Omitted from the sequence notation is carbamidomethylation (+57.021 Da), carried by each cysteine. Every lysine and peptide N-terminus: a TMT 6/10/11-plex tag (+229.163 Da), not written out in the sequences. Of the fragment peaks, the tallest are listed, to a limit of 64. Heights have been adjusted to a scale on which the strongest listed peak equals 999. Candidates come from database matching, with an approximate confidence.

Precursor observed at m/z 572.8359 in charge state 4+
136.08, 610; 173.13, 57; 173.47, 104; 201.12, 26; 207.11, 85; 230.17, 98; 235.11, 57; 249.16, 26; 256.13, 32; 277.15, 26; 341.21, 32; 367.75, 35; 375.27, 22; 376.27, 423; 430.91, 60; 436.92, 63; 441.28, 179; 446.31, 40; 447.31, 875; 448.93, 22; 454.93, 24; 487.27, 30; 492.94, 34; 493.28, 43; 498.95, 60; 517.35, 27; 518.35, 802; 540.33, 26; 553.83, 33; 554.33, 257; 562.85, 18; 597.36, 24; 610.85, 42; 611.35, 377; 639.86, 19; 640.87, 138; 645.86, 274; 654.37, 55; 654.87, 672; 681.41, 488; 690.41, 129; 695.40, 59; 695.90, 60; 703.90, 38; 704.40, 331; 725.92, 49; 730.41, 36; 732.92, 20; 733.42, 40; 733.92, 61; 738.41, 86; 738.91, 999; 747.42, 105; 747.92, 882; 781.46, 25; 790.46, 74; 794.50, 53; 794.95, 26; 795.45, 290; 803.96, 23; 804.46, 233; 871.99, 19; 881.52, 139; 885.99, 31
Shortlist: {"FKFPENSVSLYAAK": "high, 99%"}
Molecular formula: C100[13C]12H173N20[15N]3O27 | Theoretical neutral mass: 2287.3185 Da | Mass error: -1.7 ppm | Share of listed intensity explained: 84% | Bond coverage: 11 of 13 | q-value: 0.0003 | Measured neutral mass: 2287.314 Da
Marked peaks:
ion	m/z
b9-H2O 2+	738.91
b9 2+	747.92
y2	447.31
y3	518.35
b7 2+	654.87
immonium Y	136.08
y4	681.41
y1	376.27
b6 2+	611.35
b8 2+	704.40
b10-H2O 2+	795.45
b7-H2O 2+	645.86
b5 2+	554.33
b10 2+	804.46
b3 2+	441.28
y6	881.52
intact tag	230.17
internal YA-CO	207.11
b8-H2O 2+ M+1	695.90
b8-H2O 2+	695.40
internal YA	235.11
internal SL-CO	173.13
y5	794.50
b2 2+	367.75
y4 2+	341.21
b11 2+	885.99
internal LY-CO	249.16
internal SL	201.12
internal LY	277.15

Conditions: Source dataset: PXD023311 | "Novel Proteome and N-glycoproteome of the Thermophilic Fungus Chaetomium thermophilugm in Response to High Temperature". The sample was sourced from Thermochaetoides thermophila. Digest: trypsin. MS/MS on Q Exactive Plus, fragmentation by HCD.